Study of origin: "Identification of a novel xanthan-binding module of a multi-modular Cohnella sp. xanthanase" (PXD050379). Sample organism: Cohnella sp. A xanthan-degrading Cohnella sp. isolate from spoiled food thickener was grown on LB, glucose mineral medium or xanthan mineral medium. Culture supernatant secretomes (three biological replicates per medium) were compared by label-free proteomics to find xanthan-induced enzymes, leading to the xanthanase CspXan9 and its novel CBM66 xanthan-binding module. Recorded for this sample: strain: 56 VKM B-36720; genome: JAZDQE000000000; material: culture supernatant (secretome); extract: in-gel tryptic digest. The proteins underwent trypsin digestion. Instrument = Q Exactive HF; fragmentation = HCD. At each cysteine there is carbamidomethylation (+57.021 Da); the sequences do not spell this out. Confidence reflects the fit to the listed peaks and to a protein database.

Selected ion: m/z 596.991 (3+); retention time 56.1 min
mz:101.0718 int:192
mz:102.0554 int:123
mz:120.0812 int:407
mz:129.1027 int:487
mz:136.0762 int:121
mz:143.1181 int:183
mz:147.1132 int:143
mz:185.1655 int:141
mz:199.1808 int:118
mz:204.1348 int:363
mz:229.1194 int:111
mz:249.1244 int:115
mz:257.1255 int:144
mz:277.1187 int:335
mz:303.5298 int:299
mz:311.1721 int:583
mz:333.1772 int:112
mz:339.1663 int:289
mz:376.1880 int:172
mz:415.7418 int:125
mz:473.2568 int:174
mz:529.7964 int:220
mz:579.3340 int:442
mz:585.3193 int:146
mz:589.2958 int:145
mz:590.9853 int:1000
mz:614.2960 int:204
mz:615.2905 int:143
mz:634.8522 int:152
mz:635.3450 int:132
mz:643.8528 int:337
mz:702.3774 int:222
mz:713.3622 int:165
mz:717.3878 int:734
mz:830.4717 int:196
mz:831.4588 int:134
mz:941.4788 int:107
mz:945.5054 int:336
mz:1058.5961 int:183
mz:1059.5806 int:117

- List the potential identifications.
  QGAVFEVLDKLQQEGK, probability 99%

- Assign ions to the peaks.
  y1 (147.11), y2 (204.13), y3 (333.18), y5 (589.30), y6 (702.38), y7 (830.47), y7 2+ (415.74), y8 (945.51), y8 2+ (473.26), y9 (1058.60), y9 2+ (529.80), y10 2+ (579.33), y11 2+ (643.85), y12 2+ (717.39), b3 (257.13), y1-H2O (129.10), y11-H2O 2+ (634.85), y11-NH3 2+ (635.35), b4-NH3 (339.17), b6-H2O (614.30), b7-H2O (713.36), b9-H2O (941.48), a1 (101.07), precursor-H2O 3+ (590.99), internal EV (229.12), internal FE-CO (249.12), internal FE (277.12), internal VFE (376.19), E immonium (102.06), F immonium (120.08)